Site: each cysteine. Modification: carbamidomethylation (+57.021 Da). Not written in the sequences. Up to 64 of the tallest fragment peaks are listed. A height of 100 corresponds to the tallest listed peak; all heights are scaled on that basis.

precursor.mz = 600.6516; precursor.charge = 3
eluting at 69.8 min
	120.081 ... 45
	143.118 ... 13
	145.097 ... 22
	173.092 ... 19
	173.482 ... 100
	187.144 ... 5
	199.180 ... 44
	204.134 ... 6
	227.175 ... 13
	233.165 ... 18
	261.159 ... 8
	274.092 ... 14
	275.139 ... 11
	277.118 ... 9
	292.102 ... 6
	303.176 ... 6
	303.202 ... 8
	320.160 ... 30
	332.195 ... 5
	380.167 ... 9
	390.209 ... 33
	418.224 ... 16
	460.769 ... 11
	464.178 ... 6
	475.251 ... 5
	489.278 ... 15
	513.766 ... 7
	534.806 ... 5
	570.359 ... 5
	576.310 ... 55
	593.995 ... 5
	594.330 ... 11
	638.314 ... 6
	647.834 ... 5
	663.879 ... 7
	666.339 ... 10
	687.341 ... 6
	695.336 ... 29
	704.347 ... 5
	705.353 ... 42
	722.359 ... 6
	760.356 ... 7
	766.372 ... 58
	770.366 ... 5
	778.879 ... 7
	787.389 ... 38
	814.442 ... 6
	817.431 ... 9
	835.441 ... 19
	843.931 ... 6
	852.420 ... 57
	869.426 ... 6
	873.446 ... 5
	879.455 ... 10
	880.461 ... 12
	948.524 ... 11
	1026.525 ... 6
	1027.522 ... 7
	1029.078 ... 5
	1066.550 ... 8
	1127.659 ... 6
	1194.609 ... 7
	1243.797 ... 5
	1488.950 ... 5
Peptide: LINQHQTLFESVSQR
Confidence in the match: 0.99
Chemical formula: C78H126N24O25 | Mass error: +0.2 ppm | Matched intensity: 50% | Bond coverage: 12 of 14 | Observed mass: 1798.933 Da
Fragment matches: 120.08 imm(F); 199.18 a2; 227.18 b2; 233.17 int(LF-CO); 261.16 int(LF); 277.12 int(FE); 303.18 y2; 380.17 int(NQH); 390.21 y3; 418.22 b7 2+; 489.28 y4; 576.31 y5; 666.34 y11 2+; 687.34 y6-H2O; 705.35 y6; 778.88 y13-NH3 2+; 787.39 y13 2+; 817.43 b7-H2O; 835.44 b7; 843.93 y14 2+; 852.42 y7; 948.52 b8; 1066.55 y9; 1194.61 y10
Apparently also in the isolation window: TAFIAGYGDVGK [z=2] - 173.09 b2; 204.13 y2; 303.20 y3; 320.16 b3; 475.25 y5; 638.31 y6; 695.34 y7; 766.37 y8; 879.46 y9; 1026.53 y10

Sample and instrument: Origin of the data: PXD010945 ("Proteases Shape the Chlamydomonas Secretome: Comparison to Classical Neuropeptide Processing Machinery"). The specimen is from Chlamydomonas reinhardtii. Sample conditions: material: soluble secretome of mating gametes; extract: SDS-PAGE gel slice, tryptic digest. Enzymatic digestion was performed using trypsin. How were the spectra acquired? On Orbitrap Fusion, using HCD.